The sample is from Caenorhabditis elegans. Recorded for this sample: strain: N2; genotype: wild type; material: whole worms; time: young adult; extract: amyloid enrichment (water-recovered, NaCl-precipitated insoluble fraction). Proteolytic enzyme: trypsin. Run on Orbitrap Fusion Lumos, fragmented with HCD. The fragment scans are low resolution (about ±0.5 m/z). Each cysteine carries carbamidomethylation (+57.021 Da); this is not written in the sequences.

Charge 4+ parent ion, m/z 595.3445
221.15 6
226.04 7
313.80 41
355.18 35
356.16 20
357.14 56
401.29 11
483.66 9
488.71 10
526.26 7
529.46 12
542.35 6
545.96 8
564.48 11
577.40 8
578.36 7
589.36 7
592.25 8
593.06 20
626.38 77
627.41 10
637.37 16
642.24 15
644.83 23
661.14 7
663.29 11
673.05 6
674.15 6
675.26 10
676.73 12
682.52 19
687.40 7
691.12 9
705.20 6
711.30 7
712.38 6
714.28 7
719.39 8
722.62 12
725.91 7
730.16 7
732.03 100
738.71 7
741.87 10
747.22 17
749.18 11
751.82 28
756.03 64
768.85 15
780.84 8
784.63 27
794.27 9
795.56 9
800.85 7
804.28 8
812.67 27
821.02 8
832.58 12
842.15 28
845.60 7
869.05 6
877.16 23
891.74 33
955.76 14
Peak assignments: 401.29 y(3), 529.46 y(4), 626.38 y(5), 313.80 y(5)^2+, 784.63 y(13)^2+, 842.15 y(14)^2+, 891.74 y(15)^2+, 955.76 y(16)^2+, 675.26 y(17)^3+, 732.03 y(19)^3+, 682.52 b(13)^2+, 812.67 b(15)^2+, 877.16 b(16)^2+, 226.04 b(3)-NH3, 756.03 y(12)^2+ or b(14)^2+, 627.41 y(5) M+1
Top hit: GQGLIKVN(deam)GRPLEFLEPQILR
Confidence: 95%
Not ruled out: none close
Mods: deamidation on N8
Chemical formula: C108H180N30O30
Theoretical neutral mass: 2377.3482 Da
Precursor error: +0.3 ppm
Bond coverage: 11 of 20
Protein: Small ribosomal subunit protein uS9 (rps-16, Q22054)
Species: Caenorhabditis elegans
Neutral mass: 2377.349 Da